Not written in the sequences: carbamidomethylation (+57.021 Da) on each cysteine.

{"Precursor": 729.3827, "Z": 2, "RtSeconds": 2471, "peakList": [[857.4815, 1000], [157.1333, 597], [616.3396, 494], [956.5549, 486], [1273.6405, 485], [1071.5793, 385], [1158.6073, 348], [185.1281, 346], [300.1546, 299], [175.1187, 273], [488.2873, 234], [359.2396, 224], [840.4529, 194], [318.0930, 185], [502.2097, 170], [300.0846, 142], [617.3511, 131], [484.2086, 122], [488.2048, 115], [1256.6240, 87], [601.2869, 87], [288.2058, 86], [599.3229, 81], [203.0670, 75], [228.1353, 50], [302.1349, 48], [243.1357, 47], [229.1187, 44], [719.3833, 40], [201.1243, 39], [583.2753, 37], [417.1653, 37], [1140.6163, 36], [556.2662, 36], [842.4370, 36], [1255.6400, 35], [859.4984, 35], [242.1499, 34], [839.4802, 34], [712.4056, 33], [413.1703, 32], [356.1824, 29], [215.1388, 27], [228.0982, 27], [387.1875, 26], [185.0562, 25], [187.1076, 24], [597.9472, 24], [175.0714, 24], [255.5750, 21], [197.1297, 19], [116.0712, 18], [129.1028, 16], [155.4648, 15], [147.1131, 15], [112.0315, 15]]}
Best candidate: ALDSDVQLQEAIR
ID confidence: 99%
Close rivals: none found
Formula: C61H104N18O23; Precursor error: -0.9 ppm; Cleavages seen: 10 of 12; Protein match: Melanocortin-2 receptor accessory protein 2 (MRAP2, Q96G30); Position in protein: 137-149; Measured neutral mass: 1456.751 Da; Order taken from the database: A1-L2, Q7-L8
Fragment ions: 157.1333 a2 | 175.0714 DS-CO internal | 175.1187 y1 | 185.0562 DS-H2O internal | 185.1281 b2 | 201.1243 LD-CO internal | 203.0670 DS internal | 228.1353 VQ internal | 229.1187 LD internal | 242.1499 QL internal | 288.2058 y2 | 300.0846 DSD-H2O internal | 300.1546 b3 | 302.1349 SDV internal | 318.0930 DSD internal | 359.2396 y3 | 387.1875 b4 | 484.2086 b5-H2O | 488.2873 y4 | 502.2097 b5 | 583.2753 b6-H2O | 599.3229 y5-NH3 | 601.2869 b6 | 616.3396 y5 | 712.4056 y6-NH3 | 839.4802 y7-H2O | 840.4529 y7-NH3 | 842.4370 b8 | 857.4815 y7 | 956.5549 y8 | 1071.5793 y9 | 1140.6163 y10-H2O | 1158.6073 y10 | 1255.6400 y11-H2O | 1256.6240 y11-NH3 | 1273.6405 y11

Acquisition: Species sampled: Homo sapiens. Note that fragmentation was by HCD.